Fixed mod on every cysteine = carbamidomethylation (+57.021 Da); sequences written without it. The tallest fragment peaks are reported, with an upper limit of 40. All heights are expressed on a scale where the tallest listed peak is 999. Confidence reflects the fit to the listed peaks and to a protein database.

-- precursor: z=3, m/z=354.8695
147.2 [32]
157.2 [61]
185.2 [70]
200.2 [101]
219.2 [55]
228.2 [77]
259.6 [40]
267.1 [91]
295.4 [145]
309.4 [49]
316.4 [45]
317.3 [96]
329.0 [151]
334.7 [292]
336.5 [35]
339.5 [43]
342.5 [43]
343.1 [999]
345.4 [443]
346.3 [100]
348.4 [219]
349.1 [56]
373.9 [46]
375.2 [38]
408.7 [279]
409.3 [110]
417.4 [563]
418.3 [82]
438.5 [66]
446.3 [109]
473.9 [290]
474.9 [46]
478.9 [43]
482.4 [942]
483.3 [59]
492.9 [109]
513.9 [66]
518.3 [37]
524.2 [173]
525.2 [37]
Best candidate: VFRDVEAVK - very high
Calculated mass: 1061.5869 Da
Backbone bonds with an ion: 6 of 8
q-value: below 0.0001
Precursor neutral mass: 1061.587 Da
Order not fixed by the main ion series: R3-D4, A7-V8
Ion assignments: y(1) (147.2) | a(2) (219.2) | y(2)-H2O (228.2) | b(4)^2 (259.6) | b(5)^2 (309.4) | y(3) (317.3) | b(6)^2 (373.9) | a(3) (375.2) | y(7)^2 (408.7) | y(4) (446.3) | y(8)^2 (482.4) | b(4) (518.3)

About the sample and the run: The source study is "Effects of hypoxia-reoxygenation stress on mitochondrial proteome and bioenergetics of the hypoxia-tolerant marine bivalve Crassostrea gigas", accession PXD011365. Species: Magallana gigas. Sample conditions: material: gill mitochondria; extract: phosphoprotein-enriched mitochondrial proteins. The proteins were cleaved with trypsin. MS2 resolution: low (0.5 m/z tolerance).